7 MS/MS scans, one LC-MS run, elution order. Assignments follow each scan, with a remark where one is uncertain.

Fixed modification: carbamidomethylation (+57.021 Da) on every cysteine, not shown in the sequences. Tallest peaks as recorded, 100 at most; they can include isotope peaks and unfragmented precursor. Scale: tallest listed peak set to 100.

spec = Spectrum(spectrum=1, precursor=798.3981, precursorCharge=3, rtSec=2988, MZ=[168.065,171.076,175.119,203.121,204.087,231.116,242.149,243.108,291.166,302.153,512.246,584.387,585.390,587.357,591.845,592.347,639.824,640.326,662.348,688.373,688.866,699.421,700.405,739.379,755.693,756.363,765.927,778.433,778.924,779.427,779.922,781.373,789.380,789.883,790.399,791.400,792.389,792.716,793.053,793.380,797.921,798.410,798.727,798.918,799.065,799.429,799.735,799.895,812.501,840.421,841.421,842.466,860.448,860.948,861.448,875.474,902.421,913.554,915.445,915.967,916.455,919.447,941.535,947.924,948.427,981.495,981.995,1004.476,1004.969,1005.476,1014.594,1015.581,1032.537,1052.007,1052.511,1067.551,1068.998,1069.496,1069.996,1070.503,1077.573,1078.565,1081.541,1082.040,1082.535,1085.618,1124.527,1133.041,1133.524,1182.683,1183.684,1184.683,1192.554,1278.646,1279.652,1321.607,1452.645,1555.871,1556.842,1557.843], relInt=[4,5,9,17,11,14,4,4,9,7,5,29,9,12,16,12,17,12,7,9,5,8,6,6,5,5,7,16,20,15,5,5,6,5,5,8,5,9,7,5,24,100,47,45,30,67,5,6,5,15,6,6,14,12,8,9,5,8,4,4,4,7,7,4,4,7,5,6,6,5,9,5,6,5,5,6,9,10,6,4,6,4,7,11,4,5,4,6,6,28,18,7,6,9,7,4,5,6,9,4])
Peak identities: {"175.119": "y1", "584.387": "y5", "699.421": "y6", "812.501": "y7", "913.554": "y8", "1014.594": "y9", "1085.618": "y10", "1182.683": "y11", "591.845": "y11++", "1556.842": "y15", "778.924": "y15++", "860.448": "y16++", "981.495": "y18++", "1081.541": "y20++", "231.116": "b2", "302.153": "b3", "915.967": "y17-NH3++", "203.121": "a2", "792.389": "precursor-NH3+++", "585.390": "y5 13C", "592.347": "y11++ 13C", "779.427": "y15++ 13C", "779.922": "y15++ 13C2", "792.716": "precursor-NH3+++ 13C", "793.053": "precursor-NH3+++ 13C2", "793.380": "precursor-NH3+++ 13C3", "860.948": "y16++ 13C", "861.448": "y16++ 13C2", "981.995": "y18++ 13C", "1082.040": "y20++ 13C", "1082.535": "y20++ 13C2", "1183.684": "y11 13C", "1184.683": "y11 13C2", "1557.843": "y15 13C"}
Leading candidate: VMAENQYGTSEPATTIDPIKAR isolated at M+1
ID confidence: 0.98
Calculated monoisotopic mass: 2391.1740 Da | Intensity explained: 33% | Order taken from the database: V1-M2, N5-Q6, G8-E11, P18-A21

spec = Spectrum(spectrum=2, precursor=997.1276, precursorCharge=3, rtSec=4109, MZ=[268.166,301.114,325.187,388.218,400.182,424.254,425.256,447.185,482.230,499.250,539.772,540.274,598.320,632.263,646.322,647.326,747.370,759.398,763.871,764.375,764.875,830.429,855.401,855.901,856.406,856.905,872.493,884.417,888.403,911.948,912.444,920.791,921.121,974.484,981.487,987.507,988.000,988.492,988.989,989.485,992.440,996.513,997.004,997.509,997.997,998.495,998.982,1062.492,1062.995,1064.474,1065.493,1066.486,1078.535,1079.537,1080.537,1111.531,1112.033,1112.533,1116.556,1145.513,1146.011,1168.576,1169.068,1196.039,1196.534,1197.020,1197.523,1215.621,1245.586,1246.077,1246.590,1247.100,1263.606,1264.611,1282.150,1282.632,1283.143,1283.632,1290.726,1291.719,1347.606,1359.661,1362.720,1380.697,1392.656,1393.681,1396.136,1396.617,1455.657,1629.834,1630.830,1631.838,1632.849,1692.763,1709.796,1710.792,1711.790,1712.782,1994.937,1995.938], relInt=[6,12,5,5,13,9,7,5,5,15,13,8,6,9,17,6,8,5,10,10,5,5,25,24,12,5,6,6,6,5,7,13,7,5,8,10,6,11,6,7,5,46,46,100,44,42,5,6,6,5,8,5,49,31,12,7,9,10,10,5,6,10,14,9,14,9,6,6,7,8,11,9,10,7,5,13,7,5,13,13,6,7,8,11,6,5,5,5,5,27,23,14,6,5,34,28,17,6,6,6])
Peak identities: {"646.322": "y5", "747.370": "y6", "981.487": "y8", "1078.535": "y9", "539.772": "y9++", "1263.606": "y11", "1392.656": "y12", "1709.796": "y15", "855.401": "y15++", "911.948": "y16++", "1065.493": "y18++", "1145.513": "y19++", "1196.039": "y20++", "499.250": "b5", "598.320": "b6", "1692.763": "y15-NH3", "482.230": "b5-NH3", "268.166": "int LPG", "301.114": "int DGQ", "400.182": "int VDGQ", "447.185": "int PGYE", "632.263": "int PGYEGQ", "540.274": "y9++ 13C", "647.326": "y5 13C", "855.901": "y15++ 13C", "856.406": "y15++ 13C2", "856.905": "y15++ 13C3", "912.444": "y16++ 13C", "1079.537": "y9 13C", "1080.537": "y9 13C2", "1146.011": "y19++ 13C", "1196.534": "y20++ 13C", "1264.611": "y11 13C", "1710.792": "y15 13C", "1711.790": "y15 13C2", "1712.782": "y15 13C3"}
Leading candidate: VVDGQVTCFCLPGYEGQPPHTPCELK isolated at M+1
ID confidence: 0.99
Calculated monoisotopic mass: 2987.3616 Da | Intensity explained: 38% | Protein: Dumpy (A0A7M7QVF9) | Protein positions: 3328-3353 | Order taken from the database: V1-Q5, F9-C10, P12-Y14, G16-Q17, P19-H20, P22-K26

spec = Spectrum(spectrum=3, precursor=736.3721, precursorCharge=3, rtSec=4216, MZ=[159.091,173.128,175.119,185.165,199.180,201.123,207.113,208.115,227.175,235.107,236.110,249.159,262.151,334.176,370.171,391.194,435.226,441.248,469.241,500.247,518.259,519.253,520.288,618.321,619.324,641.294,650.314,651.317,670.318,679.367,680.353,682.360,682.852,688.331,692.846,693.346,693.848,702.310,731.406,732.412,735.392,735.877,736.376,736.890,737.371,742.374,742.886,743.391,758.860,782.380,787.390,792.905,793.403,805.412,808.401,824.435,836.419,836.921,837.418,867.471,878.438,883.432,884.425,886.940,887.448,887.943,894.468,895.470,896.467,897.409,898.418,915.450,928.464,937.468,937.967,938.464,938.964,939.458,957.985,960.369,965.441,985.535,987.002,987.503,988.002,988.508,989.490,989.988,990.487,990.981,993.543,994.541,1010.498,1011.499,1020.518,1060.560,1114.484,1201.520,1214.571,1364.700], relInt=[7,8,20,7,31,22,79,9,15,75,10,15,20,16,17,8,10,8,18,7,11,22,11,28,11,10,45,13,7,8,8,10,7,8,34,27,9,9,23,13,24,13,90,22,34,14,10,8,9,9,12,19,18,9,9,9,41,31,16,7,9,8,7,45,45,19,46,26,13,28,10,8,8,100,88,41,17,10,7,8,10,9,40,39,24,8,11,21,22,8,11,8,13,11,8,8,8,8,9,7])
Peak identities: none made
Leading candidate: unknown

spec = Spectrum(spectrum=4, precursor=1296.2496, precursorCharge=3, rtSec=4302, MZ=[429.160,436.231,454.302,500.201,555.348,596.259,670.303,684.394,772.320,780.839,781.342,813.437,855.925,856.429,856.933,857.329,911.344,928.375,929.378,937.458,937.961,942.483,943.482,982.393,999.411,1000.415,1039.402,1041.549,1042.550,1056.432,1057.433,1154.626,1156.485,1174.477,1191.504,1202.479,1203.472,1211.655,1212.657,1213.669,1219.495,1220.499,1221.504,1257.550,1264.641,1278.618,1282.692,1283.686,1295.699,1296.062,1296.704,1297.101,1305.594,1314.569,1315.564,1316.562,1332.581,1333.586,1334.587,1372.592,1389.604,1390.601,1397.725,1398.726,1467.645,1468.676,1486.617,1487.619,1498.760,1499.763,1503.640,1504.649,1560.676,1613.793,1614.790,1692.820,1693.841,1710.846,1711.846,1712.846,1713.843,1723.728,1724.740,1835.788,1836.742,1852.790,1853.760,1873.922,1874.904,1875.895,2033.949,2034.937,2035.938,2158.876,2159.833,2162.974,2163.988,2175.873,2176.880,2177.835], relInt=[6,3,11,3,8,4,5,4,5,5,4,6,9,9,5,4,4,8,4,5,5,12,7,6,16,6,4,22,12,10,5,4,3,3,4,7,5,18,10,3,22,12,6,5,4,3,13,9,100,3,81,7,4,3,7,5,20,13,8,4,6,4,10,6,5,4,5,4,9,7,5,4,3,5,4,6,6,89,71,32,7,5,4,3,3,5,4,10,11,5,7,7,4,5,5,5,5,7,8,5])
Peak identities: {"454.302": "y4", "555.348": "y5", "684.394": "y6", "813.437": "y7", "942.483": "y8", "1041.549": "y9", "1154.626": "y10", "1211.655": "y11", "1282.692": "y12", "1397.725": "y13", "1498.760": "y14", "1613.793": "y15", "1710.846": "y16", "855.925": "y16++", "1873.922": "y17", "937.458": "y17++", "2033.949": "y18", "2162.974": "y19", "436.231": "b4", "596.259": "b5", "857.329": "b7", "928.375": "b8", "999.411": "b9", "500.201": "b9++", "1056.432": "b10", "1219.495": "b11", "1332.581": "b12", "1389.604": "b13", "1503.640": "b14", "1560.676": "b15", "780.839": "b15++", "1723.728": "b16", "1852.790": "b17", "2175.873": "b19", "1692.820": "y16-H2O", "911.344": "b8-NH3", "982.393": "b9-NH3", "1039.402": "b10-NH3", "1202.479": "b11-NH3", "1314.569": "b12-H2O", "1315.564": "b12-NH3", "1372.592": "b13-NH3", "1486.617": "b14-NH3", "772.320": "b15-NH3++", "2158.876": "b19-NH3", "1191.504": "a11", "429.160": "int PDTD", "781.342": "b15++ 13C", "856.429": "y16++ 13C", "856.933": "y16++ 13C2", "929.378": "b8 13C", "937.961": "y17++ 13C", "943.482": "y8 13C", "1000.415": "b9 13C", "1042.550": "y9 13C", "1057.433": "b10 13C", "1203.472": "b11-NH3 13C", "1212.657": "y11 13C", "1213.669": "y11 13C2", "1220.499": "b11 13C", "1221.504": "b11 13C2", "1283.686": "y12 13C", "1316.562": "b12-NH3 13C", "1333.586": "b12 13C", "1334.587": "b12 13C2", "1390.601": "b13 13C", "1398.726": "y13 13C", "1487.619": "b14-NH3 13C", "1499.763": "y14 13C", "1504.649": "b14 13C", "1614.790": "y15 13C", "1711.846": "y16 13C", "1712.846": "y16 13C2", "1713.843": "y16 13C3", "1724.740": "b16 13C", "2034.937": "y18 13C", "2035.938": "y18 13C2", "2163.988": "y19 13C", "2176.880": "b19 13C"}
Leading candidate: QAHVCTCAAGYLGNGYECYPDTDAGIVEEETPIPK isolated at M+1
ID confidence: 0.99
Calculated monoisotopic mass: 3884.6968 Da | Intensity explained: 73% | Order taken from the database: Q1-V4, T6-C7, P32-K35

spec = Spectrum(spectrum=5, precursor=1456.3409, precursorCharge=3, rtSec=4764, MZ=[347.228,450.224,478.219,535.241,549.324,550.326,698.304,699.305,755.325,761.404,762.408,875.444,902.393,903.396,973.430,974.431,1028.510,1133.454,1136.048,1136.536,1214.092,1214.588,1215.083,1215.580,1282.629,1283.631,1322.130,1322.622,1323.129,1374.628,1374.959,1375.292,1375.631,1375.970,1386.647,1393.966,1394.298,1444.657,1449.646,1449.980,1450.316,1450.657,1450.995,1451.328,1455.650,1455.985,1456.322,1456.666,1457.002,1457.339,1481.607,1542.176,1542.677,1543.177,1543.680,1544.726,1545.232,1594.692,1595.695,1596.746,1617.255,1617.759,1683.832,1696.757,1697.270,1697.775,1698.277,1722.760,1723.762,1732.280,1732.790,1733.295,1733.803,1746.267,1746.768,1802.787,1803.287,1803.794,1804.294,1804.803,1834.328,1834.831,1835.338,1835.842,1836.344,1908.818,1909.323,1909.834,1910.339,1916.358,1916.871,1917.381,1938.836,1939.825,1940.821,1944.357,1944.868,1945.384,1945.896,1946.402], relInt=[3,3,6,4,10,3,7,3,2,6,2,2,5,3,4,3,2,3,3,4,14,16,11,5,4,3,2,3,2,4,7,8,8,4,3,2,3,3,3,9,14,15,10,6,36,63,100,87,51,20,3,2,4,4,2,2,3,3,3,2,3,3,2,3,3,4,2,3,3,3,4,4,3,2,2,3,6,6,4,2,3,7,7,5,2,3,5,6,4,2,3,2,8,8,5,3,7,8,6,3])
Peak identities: {"347.228": "y3", "549.324": "y5", "761.404": "y7", "875.444": "y8", "1282.629": "y11", "1683.832": "y15", "1136.048": "y20++", "1214.092": "y22++", "1322.130": "y24++", "1544.726": "y28++", "1696.757": "y31++", "1732.280": "y32++", "1834.328": "y34++", "1944.357": "y36++", "1374.628": "y38+++", "478.219": "b4", "535.241": "b5", "698.304": "b6", "755.325": "b7", "902.393": "b8", "973.430": "b9", "1133.454": "b10", "1481.607": "b14", "1594.692": "b15", "1722.760": "b16", "1938.836": "b18", "1542.176": "b29++", "1802.787": "b33++", "1908.818": "b35++", "450.224": "a4", "1449.646": "precursor-H2O+++", "550.326": "y5 13C", "699.305": "b6 13C", "762.408": "y7 13C", "903.396": "b8 13C", "974.431": "b9 13C", "1214.588": "y22++ 13C", "1215.083": "y22++ 13C2", "1215.580": "y22++ 13C3", "1283.631": "y11 13C", "1322.622": "y24++ 13C", "1323.129": "y24++ 13C2", "1374.959": "y38+++ 13C", "1375.292": "y38+++ 13C2", "1375.631": "y38+++ 13C3", "1449.980": "precursor-H2O+++ 13C", "1450.316": "precursor-H2O+++ 13C2", "1450.657": "precursor-H2O+++ 13C3", "1542.677": "b29++ 13C", "1543.177": "b29++ 13C2", "1543.680": "b29++ 13C3", "1545.232": "y28++ 13C", "1595.695": "b15 13C", "1697.270": "y31++ 13C", "1697.775": "y31++ 13C2", "1698.277": "y31++ 13C3", "1723.762": "b16 13C", "1732.790": "y32++ 13C", "1733.295": "y32++ 13C2", "1733.803": "y32++ 13C3", "1803.287": "b33++ 13C", "1803.794": "b33++ 13C2", "1804.294": "b33++ 13C3", "1834.831": "y34++ 13C", "1835.338": "y34++ 13C2", "1835.842": "y34++ 13C3", "1909.323": "b35++ 13C", "1909.834": "b35++ 13C2", "1910.339": "b35++ 13C3", "1939.825": "b18 13C", "1940.821": "b18 13C2", "1944.868": "y36++ 13C", "1945.384": "y36++ 13C2", "1945.896": "y36++ 13C3"}
Leading candidate: WGPHGYGFACGSGFLQTDGVSEEELSASRPFYNPDTTSIK isolated at M+2
ID confidence: 0.85
Lower-ranked matches: GWPHGYGFACGSGFLQTDGVSEEELSASRPFYNPDTTSIK isolated at M+2, probability 0.10
Calculated monoisotopic mass: 4363.9757 Da | Intensity explained: 46% | Order taken from the database: W1-G2, P3-H4, G11-S12, G13-F14, T17-D18, G19-V20, S21-L25, S26-R29, P30-Y32, P34-D35, S38-K40

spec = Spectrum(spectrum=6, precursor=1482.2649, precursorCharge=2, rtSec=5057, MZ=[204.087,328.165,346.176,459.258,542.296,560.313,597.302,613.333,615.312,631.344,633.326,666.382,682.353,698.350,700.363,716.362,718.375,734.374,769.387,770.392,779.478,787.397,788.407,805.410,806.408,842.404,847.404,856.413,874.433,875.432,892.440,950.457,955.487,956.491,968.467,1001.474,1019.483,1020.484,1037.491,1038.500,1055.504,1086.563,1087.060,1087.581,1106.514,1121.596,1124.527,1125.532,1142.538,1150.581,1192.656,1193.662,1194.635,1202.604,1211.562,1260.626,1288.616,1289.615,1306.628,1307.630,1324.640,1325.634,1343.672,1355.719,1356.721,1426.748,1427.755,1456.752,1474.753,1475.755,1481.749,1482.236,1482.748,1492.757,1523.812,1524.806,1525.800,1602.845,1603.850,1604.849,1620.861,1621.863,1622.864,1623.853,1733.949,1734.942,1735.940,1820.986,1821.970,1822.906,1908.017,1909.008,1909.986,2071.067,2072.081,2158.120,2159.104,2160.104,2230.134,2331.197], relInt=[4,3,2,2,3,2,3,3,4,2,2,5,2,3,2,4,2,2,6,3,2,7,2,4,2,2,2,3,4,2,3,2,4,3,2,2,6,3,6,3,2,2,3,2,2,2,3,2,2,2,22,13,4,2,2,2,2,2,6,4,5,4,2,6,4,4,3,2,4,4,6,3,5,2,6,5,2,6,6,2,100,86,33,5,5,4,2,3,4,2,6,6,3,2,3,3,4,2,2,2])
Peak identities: {"666.382": "y6", "779.478": "y7", "1192.656": "y11", "1355.719": "y12", "1426.748": "y13", "1523.812": "y14", "1620.861": "y15", "1733.949": "y16", "1820.986": "y17", "1908.017": "y18", "2071.067": "y19", "2158.120": "y20", "633.326": "b6", "734.374": "b7", "805.410": "b8", "892.440": "b9", "1055.504": "b10", "1142.538": "b11", "1602.845": "y15-H2O", "615.312": "b6-H2O", "716.362": "b7-H2O", "787.397": "b8-H2O", "874.433": "b9-H2O", "1037.491": "b10-H2O", "1124.527": "b11-H2O", "1211.562": "b12-H2O", "1324.640": "b13-H2O", "328.165": "int PFT-H2O", "346.176": "int PFT", "459.258": "int PFTL", "631.344": "int PFTLTA", "788.407": "b8-H2O 13C", "806.408": "b8 13C", "875.432": "b9-H2O 13C", "1038.500": "b10-H2O 13C", "1125.532": "b11-H2O 13C", "1193.662": "y11 13C", "1325.634": "b13-H2O 13C", "1356.721": "y12 13C", "1427.755": "y13 13C", "1524.806": "y14 13C", "1525.800": "y14 13C2", "1603.850": "y15-H2O 13C", "1604.849": "y15-H2O 13C2", "1621.863": "y15 13C", "1622.864": "y15 13C2", "1623.853": "y15 13C3", "1734.942": "y16 13C", "1735.940": "y16 13C2", "1909.008": "y18 13C", "2072.081": "y19 13C"}
Leading candidate: SSPFTLTASYSSLPPAYPSTQIGTFTIK isolated at M+1
ID confidence: 0.99
Calculated monoisotopic mass: 2961.5012 Da | Intensity explained: 75% | Order taken from the database: S1-L6, P18-Q21, G23-K28

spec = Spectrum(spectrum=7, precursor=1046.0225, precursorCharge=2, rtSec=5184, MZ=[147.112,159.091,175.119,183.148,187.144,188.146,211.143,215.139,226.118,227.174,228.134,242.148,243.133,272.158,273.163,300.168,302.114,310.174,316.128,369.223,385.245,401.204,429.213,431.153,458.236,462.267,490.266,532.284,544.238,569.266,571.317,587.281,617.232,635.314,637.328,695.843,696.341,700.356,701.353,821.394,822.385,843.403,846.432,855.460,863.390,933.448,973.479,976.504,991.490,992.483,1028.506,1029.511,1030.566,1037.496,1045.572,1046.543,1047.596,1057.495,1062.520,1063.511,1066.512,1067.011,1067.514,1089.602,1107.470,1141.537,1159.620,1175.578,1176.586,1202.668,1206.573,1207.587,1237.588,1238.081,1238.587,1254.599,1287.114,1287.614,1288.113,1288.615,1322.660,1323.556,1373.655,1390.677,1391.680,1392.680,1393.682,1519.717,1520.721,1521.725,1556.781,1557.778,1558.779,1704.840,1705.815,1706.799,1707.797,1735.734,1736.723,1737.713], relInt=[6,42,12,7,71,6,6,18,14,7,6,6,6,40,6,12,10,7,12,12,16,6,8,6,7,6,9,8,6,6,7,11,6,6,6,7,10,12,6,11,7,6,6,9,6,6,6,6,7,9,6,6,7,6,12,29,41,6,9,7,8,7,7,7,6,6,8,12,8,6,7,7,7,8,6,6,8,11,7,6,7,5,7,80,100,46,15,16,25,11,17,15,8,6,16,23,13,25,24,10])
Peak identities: {"175.119": "y1", "635.314": "y5", "821.394": "y6", "991.490": "y8", "1062.520": "y9", "1206.573": "y11", "1390.677": "y13", "695.843": "y13++", "1519.717": "y14", "1705.815": "y15", "272.158": "b3", "385.245": "b4", "571.317": "b5", "700.356": "b6", "1028.506": "b10", "973.479": "y8-H2O", "1373.655": "y13-NH3", "242.148": "int AGI", "429.213": "int IWE", "159.091": "immonium W", "273.163": "b3 13C", "696.341": "y13++ 13C", "701.353": "b6 13C", "1029.511": "b10 13C", "1391.680": "y13 13C", "1392.680": "y13 13C2", "1393.682": "y13 13C3", "1520.721": "y14 13C", "1521.725": "y14 13C2"}
Leading candidate: SAIIWEPSGSAGIWSEIMR isolated at M+1
ID confidence: 0.99
Calculated monoisotopic mass: 2089.0303 Da | Intensity explained: 43% | Protein: Elongator complex protein 2 (A0A7M7IT67) | Protein positions: 325-343 | Order taken from the database: S1-I3, P7-S8, G9-S10, G12-I13, S15-M18

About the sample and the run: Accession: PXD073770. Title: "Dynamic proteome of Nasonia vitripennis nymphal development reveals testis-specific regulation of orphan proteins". Organism of origin: Nasonia vitripennis. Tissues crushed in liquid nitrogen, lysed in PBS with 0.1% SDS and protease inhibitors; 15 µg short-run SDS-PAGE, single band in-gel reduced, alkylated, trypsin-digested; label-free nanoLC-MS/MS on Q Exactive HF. Digest: trypsin. Recorded on Q Exactive HF.